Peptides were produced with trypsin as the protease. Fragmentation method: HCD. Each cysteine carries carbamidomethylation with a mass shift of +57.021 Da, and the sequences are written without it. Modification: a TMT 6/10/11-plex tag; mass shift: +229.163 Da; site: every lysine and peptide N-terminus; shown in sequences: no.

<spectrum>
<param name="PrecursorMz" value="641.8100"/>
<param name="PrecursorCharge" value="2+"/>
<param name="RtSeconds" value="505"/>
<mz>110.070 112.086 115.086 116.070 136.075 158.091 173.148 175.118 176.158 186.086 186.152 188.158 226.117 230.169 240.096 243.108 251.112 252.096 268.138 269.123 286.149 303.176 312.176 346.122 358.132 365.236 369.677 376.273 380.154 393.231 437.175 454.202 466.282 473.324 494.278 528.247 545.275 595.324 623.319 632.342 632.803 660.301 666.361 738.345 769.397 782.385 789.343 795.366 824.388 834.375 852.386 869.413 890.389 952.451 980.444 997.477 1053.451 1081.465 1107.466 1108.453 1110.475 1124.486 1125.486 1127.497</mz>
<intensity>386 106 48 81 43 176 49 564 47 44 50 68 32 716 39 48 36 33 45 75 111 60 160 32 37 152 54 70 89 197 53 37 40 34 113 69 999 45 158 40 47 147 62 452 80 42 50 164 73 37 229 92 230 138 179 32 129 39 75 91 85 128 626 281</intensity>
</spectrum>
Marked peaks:
ion	m/z
R-NH3 immonium	112.09
Y immonium	136.08
y1-NH3	158.09
y1	175.12
internal GQ	186.09
intact tag	230.17
internal GGQ	243.11
y2-NH3	286.15
y2	303.18
internal TED	346.12
internal DGGQ	358.13
a1	365.24
b1	393.23
a2	466.28
b2	494.28
y5-NH3	528.25
y5	545.28
a3	595.32
b3	623.32
p-H2O++	632.80
y6	660.30
b4	738.35
y7	789.34
b5	795.37
a6	824.39
b6-H2O	834.38
b6	852.39
y8	890.39
a7	952.45
b7	980.44
Ranked matches:
1. YTEDGGQQR 99%
Monoisotopic mass: 1281.6152 Da
Share of listed intensity explained: 62%
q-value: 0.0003
Observed mass: 1281.605 Da
Residues the ladder does not order: none